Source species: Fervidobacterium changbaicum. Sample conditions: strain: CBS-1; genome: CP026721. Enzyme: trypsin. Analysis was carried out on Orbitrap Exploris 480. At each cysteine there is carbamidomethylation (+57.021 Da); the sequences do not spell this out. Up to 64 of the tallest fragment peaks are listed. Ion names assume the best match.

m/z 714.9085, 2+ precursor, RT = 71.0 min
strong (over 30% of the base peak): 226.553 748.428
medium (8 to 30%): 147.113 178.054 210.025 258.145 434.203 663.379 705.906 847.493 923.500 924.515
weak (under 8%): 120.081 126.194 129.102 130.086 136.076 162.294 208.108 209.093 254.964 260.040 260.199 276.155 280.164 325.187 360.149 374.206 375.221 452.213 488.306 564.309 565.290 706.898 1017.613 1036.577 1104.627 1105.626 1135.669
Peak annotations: y1 +K 147.11 | y2 +E 276.16 | y3 +V 375.22 | y4 +I 488.31 | y6 +PY 748.43 | y7 +V 847.49 | y10 +SGI 1104.63 | b3 +QPV 325.19 | y1-H2O 129.10 | y1-NH3 130.09 | y2-H2O 258.15 | b2-H2O 208.11 | b2-NH3 209.09 | b5-NH3 452.21 | b6-H2O 564.31 | b6-NH3 565.29 | b7-H2O 663.38 | b9-H2O 923.50 | b10-H2O 1036.58 | p-H2O^2+ 705.91 | int(PYI) 374.21 | immonium Y 136.08
Candidates:
1. QPVSGIVPYIVEK, probability 99%
Monoisotopic mass: 1427.8024 Da
Precursor error: +0.0 ppm
Intensity explained: 49%
Bond coverage: 7 of 12
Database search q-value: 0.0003
Protein: Carboxypeptidase regulatory-like domain-containing protein (CBS1_04235, A0ABX5QRC4)
Location: 503-515